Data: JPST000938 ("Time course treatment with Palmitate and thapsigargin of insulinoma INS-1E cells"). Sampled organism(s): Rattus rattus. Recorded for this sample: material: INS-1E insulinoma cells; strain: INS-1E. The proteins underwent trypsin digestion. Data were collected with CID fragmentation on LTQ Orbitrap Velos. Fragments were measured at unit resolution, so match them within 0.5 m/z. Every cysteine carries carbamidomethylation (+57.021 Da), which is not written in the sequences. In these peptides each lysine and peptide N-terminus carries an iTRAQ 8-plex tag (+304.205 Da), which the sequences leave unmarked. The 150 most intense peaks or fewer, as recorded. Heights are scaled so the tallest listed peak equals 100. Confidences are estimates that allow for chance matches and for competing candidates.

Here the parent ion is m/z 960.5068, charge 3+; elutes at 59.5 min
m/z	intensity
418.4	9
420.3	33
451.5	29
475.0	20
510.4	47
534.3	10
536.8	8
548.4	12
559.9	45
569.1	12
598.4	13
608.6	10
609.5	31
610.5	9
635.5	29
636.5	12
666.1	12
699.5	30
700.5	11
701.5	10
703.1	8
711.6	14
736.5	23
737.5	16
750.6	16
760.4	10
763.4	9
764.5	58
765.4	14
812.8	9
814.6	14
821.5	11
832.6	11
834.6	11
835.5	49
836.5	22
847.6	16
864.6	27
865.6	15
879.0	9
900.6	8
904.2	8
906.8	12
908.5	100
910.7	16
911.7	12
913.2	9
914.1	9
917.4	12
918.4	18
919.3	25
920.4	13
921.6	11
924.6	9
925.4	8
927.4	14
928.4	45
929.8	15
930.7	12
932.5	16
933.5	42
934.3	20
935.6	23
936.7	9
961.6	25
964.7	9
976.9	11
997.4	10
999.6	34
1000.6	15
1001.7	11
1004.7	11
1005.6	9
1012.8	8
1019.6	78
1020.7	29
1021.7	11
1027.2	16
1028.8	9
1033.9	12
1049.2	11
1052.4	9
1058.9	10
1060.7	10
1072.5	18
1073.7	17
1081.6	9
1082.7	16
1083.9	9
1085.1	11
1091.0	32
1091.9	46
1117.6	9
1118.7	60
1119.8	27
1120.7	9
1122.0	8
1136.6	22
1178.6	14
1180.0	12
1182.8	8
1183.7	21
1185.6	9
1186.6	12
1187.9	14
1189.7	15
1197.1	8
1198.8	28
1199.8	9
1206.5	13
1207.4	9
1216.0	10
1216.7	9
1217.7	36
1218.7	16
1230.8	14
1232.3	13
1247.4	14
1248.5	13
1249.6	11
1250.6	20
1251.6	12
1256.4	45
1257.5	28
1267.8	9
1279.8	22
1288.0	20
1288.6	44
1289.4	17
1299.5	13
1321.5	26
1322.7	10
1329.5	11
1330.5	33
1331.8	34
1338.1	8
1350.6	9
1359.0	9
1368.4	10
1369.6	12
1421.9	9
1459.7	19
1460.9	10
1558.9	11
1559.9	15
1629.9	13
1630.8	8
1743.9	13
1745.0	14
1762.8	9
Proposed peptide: DTQDALAVVIEVANHANDTM[+15.9949]K (prob. 99%)
Mods: oxidation on M20
Chemical formula: C108[13C]14H203N33[15N]2O42S
Calculated monoisotopic mass: 2878.4956 Da
Intensity explained: 34%
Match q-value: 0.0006
Precursor neutral mass: 2878.499 Da
Ions assigned: 1019.6 (b7), 1118.7 (b8), 764.5 (b4), 835.5 (b5), 510.4 (b7^2+), 559.9 (b8^2+), 928.4 (y5), 1217.7 (b9), 999.6 (y6), 420.3 (b1), 1091.0 (b18^2+), 609.5 (b9^2+), 699.5 (y3), 451.5 (y1), 1020.7 (b7 iso1), 1119.8 (b8 iso1), 836.5 (b5 iso1), 1136.6 (y7), 1250.6 (y8), 1218.7 (b9 iso1), 1000.6 (y6 iso1), 765.4 (b4 iso1), 1230.8 (y20^2+), 598.4 (y2), 1743.9 (b14 or y13-18), 1629.9 (b13), 1251.6 (y8 iso1), 666.1 (b10^2+), 1033.9 (b17^2+), 1558.9 (b12), 976.9 (b16^2+), 700.5 (y3 iso1), 1058.9 (y17^2+), 1630.8 (b13 iso1)